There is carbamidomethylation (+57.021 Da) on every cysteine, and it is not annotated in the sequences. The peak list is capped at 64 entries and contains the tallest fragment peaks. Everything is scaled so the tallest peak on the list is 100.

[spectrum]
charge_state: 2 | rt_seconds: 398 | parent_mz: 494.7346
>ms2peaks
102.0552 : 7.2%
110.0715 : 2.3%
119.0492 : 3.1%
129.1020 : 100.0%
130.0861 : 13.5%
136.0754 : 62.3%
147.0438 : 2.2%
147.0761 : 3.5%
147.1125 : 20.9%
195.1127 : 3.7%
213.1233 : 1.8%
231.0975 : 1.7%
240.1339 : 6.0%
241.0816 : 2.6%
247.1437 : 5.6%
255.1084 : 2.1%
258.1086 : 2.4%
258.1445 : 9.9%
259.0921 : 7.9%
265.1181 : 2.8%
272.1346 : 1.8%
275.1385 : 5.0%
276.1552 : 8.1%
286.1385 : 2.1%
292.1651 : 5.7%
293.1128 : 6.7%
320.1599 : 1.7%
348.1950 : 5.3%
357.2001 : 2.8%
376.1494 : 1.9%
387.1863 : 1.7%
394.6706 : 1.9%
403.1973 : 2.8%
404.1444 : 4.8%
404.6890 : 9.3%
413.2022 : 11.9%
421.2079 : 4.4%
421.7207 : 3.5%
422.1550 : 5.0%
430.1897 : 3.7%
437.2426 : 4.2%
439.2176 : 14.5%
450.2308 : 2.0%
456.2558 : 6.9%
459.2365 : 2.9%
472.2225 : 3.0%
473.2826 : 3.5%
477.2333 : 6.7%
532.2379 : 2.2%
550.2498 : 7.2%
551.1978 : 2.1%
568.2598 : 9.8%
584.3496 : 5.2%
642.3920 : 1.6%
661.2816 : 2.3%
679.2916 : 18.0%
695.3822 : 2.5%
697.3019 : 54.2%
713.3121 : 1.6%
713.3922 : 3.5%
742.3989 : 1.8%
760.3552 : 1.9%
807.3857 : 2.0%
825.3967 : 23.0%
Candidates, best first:
1. YKEEYEK	near certain, 99%
Modified residues: none; Formula: C45H65N9O16; Error: -0.3 ppm; Matched intensity: 80%; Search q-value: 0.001; Observed mass: 987.455 Da; Order taken from the database: none
Fragment annotation:
102.0552 → immonium E
129.1020 → y1-H2O
130.0861 → y1-NH3
136.0754 → immonium Y
147.1125 → y1
231.0975 → int EE-CO
241.0816 → int EE-H2O
258.1445 → y2-H2O
259.0921 → int EE
265.1181 → int EY-CO
275.1385 → b2-NH3
276.1552 → y2
292.1651 → b2
293.1128 → int EY
387.1863 → int KEE
403.1973 → b3-H2O
404.1444 → int EEY-H2O
404.6890 → y6-NH3^2
413.2022 → y6^2
421.2079 → b3
422.1550 → int EEY
439.2176 → y3
532.2379 → b4-H2O
550.2498 → b4
551.1978 → int EEYE
568.2598 → y4
679.2916 → y5-H2O
697.3019 → y5
713.3121 → b5
807.3857 → y6-H2O
825.3967 → y6

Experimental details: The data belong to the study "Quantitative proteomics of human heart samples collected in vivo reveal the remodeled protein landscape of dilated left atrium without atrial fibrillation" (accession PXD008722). The analysed material came from Homo sapiens. Sample details: material: right atrium biopsy; clinical group: mitral valve regurgitation; fraction: 4. The sample was digested using trypsin. Fragmentation by HCD; spectra measured on Q Exactive.